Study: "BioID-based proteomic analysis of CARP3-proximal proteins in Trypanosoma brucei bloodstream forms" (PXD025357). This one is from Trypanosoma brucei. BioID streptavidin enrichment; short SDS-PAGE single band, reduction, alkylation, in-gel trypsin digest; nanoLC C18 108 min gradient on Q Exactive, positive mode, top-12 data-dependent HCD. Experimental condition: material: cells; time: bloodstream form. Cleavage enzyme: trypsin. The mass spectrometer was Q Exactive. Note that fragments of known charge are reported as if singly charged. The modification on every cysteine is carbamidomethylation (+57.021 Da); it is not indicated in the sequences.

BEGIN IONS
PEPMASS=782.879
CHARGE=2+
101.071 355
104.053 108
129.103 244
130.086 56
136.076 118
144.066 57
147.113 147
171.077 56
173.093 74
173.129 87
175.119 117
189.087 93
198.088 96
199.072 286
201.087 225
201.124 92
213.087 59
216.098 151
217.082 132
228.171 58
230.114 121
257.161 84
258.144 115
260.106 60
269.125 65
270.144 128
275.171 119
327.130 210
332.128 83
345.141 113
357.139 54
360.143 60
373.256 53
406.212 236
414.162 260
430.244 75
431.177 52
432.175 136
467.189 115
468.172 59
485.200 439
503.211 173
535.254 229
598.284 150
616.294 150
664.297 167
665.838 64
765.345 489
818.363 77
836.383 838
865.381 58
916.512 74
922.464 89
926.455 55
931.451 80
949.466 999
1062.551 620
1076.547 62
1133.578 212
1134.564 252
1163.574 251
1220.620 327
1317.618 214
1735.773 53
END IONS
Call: DTQSAILATEEMQK, probability 99%
Calculated mass: 1563.7450 Da
Matched intensity: 75%
Bonds covered: 12 of 13
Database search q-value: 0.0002
Organism: Trypanosoma brucei
Peak labels: 949.466 [y8], 836.383 [y7], 1062.551 [y9], 765.345 [y6], 485.200 [b5-H2O], 101.071 [Q immonium], 1220.620 [y11], 199.072 [b2-H2O], 414.162 [b4-H2O], 129.103 [y1-H2O], 406.212 [y3], 535.254 [y4], 1133.578 [y10], 327.130 [b3-H2O], 503.211 [b5], 664.297 [y5], 216.098 [int. QS], 616.294 [b6], 598.284 [b6-H2O], 147.113 [y1], 432.175 [b4], 217.082 [b2], 230.114 [int. TQ], 275.171 [y2], 258.144 [y2-NH3], 345.141 [b3], 104.053 [M immonium], 198.088 [int. QS-H2O], 189.087 [a2], 257.161 [y2-H2O], 931.451 [y8-H2O], 173.093 [int. AT], 665.838 [y12-H2O^2], 260.106 [int. MQ], 360.143 [int. TEE], 130.086 [y1-NH3], 431.177 [int. ATEE]